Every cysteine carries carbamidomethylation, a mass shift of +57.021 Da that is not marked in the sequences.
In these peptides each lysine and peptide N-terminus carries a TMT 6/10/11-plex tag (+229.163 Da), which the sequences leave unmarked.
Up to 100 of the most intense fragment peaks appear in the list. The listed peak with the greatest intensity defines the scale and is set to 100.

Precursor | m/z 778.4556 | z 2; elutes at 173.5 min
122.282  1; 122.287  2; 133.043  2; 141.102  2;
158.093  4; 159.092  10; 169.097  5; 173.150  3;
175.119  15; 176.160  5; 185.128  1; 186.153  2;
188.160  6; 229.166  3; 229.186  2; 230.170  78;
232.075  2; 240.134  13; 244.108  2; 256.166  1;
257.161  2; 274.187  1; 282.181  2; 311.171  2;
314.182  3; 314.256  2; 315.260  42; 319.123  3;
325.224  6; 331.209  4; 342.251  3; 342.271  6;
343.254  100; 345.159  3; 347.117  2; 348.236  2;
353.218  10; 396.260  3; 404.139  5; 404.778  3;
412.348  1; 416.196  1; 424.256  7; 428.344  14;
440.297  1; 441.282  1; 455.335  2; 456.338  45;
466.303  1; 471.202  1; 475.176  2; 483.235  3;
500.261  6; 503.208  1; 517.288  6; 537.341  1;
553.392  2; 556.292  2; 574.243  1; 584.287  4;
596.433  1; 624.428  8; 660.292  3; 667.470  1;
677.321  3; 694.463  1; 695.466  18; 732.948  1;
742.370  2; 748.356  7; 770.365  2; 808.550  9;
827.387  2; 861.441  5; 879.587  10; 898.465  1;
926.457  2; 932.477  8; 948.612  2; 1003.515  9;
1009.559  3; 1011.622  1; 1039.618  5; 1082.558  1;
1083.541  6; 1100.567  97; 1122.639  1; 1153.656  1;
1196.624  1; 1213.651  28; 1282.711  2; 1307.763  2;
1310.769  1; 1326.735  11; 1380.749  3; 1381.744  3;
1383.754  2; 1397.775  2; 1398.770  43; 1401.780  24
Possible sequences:
* LLPAALACWGVR (secure)
PTMs: only the fixed ones
Cleavages seen: 11 of 11
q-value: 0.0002
From protein: Mesothelin (MSLN, Q13421)
Location: 162-173
Protein's organism: Homo sapiens
Order taken from the database: none
Matched peaks: immonium C(cam) = 133.043 | internal PA-CO = 141.102 | y1-NH3 = 158.093 | immonium W = 159.092 | internal PA = 169.097 | y1 = 175.119 | internal AL = 185.128 | whole tag = 230.170 | internal AC = 232.075 | internal PAA = 240.134 | internal WG = 244.108 | internal AAL = 256.166 | y2-NH3 = 257.161 | y2 = 274.187 | internal LPA = 282.181 | y3-NH3 = 314.182 | a1 = 315.260 | internal CW-CO = 319.123 | y3 = 331.209 | b1 = 343.254 | internal LAC = 345.159 | internal CW = 347.117 | internal LPAA = 353.218 | internal CWG = 404.139 | internal ALAC = 416.196 | internal PAALA = 424.256 | a2 = 428.344 | b2 = 456.338 | internal ACWG = 475.176 | y4-NH3 = 500.261 | internal CWGV = 503.208 | y4 = 517.288 | b3 = 553.392 | internal PAALAC = 584.287 | a4 = 596.433 | b4 = 624.428 | y5-NH3 = 660.292 | a5 = 667.470 | y5 = 677.321 | b5 = 695.466 | y6 = 748.356 | b6 = 808.550 | y7 = 861.441 | b7 = 879.587 | y8 = 932.477 | y9 = 1003.515 | a8 = 1011.622 | b8 = 1039.618 | y10-NH3 = 1083.541 | y10 = 1100.567 | y11-NH3 = 1196.624 | y11 = 1213.651 | b10 = 1282.711

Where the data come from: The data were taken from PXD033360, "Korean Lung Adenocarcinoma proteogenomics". Biological source: Homo sapiens. Protease: trypsin. Acquired on Q Exactive with HCD.